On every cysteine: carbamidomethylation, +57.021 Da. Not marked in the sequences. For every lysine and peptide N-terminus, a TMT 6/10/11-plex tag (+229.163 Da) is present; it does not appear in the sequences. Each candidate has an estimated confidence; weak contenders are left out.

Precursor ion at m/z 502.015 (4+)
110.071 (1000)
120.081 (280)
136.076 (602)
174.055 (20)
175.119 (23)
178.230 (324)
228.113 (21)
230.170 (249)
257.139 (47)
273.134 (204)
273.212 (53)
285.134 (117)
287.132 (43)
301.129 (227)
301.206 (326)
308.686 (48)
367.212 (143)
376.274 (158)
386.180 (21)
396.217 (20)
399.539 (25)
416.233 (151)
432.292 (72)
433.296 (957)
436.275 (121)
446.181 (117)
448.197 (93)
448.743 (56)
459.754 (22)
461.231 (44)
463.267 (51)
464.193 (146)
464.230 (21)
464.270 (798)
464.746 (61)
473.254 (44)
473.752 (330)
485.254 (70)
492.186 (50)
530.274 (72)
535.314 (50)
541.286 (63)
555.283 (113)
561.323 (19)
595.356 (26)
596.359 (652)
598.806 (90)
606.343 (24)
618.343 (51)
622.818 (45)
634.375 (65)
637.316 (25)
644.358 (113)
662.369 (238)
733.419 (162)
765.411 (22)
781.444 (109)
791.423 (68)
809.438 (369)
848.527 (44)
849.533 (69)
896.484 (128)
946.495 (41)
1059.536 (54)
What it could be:
* AYPTFHYYHYGK - 99%
Formula: C93[13C]8H135N19[15N]2O22
Monoisotopic mass: 2004.0300 Da
Share of listed intensity explained: 84%
Cleavages seen: 11 of 11
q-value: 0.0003
Order taken from the database: none
Ion assignments:
110.071 (1000) "imm. H"
120.081 (280) "imm. F"
136.076 (602) "imm. Y"
174.055 (20) "?"
175.119 (23) "?"
178.230 (324) "?"
228.113 (21) "?"
230.170 (249) "cleaved tag"
257.139 (47) "int FH-CO"
273.134 (204) "int HY-CO"
273.212 (53) "a1"
285.134 (117) "int FH"
287.132 (43) "?"
301.129 (227) "int HY"
301.206 (326) "b1"
308.686 (48) "?"
367.212 (143) "y4 2+"
376.274 (158) "y1"
386.180 (21) "int TFH"
396.217 (20) "?"
399.539 (25) "y7 3+"
416.233 (151) "?"
432.292 (72) "?"
433.296 (957) "y2"
436.275 (121) "a2"
446.181 (117) "?"
448.197 (93) "int FHY"
448.743 (56) "y5 2+"
459.754 (22) "?"
461.231 (44) "?"
463.267 (51) "?"
464.193 (146) "int HYY"
464.230 (21) "?"
464.270 (798) "b2"
464.746 (61) "b6-H2O 2+"
473.254 (44) "?"
473.752 (330) "b6 2+"
485.254 (70) "?"
492.186 (50) "?"
530.274 (72) "y6 2+"
535.314 (50) "?"
541.286 (63) "?"
555.283 (113) "b7 2+"
561.323 (19) "b3"
595.356 (26) "?"
596.359 (652) "y3"
598.806 (90) "y7 2+"
606.343 (24) "?"
618.343 (51) "?"
622.818 (45) "?"
634.375 (65) "a4"
637.316 (25) "?"
644.358 (113) "b4-H2O"
662.369 (238) "b4"
733.419 (162) "y4"
765.411 (22) "?"
781.444 (109) "a5"
791.423 (68) "b5-H2O"
809.438 (369) "b5"
848.527 (44) "?"
849.533 (69) "?"
896.484 (128) "y5"
946.495 (41) "b6"
1059.536 (54) "y6"

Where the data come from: The sample comes from Rattus norvegicus. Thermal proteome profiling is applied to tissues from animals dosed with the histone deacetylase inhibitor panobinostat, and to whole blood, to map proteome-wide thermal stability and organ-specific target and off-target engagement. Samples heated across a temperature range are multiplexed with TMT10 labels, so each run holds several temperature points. Enzymatic digestion was performed using trypsin. Instrument: Q Exactive (fragmentation by HCD).